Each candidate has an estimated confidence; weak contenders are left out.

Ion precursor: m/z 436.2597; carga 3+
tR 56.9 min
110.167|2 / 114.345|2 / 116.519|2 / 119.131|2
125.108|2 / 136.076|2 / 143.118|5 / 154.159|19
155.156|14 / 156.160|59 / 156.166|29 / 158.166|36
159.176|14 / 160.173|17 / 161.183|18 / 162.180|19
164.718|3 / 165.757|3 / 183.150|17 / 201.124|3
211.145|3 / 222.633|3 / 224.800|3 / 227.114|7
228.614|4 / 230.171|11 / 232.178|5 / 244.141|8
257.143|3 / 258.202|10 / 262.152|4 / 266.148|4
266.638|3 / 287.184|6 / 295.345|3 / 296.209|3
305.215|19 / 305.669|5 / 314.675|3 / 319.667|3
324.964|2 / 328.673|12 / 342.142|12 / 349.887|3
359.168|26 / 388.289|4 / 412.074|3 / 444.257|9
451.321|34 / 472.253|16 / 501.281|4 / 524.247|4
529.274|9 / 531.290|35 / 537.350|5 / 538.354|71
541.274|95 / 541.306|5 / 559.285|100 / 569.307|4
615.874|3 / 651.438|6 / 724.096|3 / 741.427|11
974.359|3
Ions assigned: 183.150 is int(PI-CO); 201.124 is int(LS); 211.145 is int(PI); 227.114 is b2-NH3; 244.141 is b2; 305.215 is cleaved tag; 319.667 is b6-H2O²⁺; 328.673 is b6²⁺; 342.142 is b3-NH3; 359.168 is b3; 444.257 is a4; 451.321 is y1; 472.253 is b4; 531.290 is a5; 538.354 is y2; 541.274 is b5-H2O; 559.285 is b5; 651.438 is y3
Putative peptide: SRDLSPISK[TMTpro]
Estimated probability: 99%
Mods: a TMTpro tag on K9; Bonds covered: 7 of 8; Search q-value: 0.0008; Organism: Mus musculus

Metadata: In terms of species, the sample is from Mus musculus. Experimental condition: strain: Ts65Dn x B6C3F1 offspring; material: cerebral cortex synaptic fraction; extract: Triton-insoluble synaptic fraction. Digestion of the proteins employed trypsin. Source instrument: Orbitrap Fusion.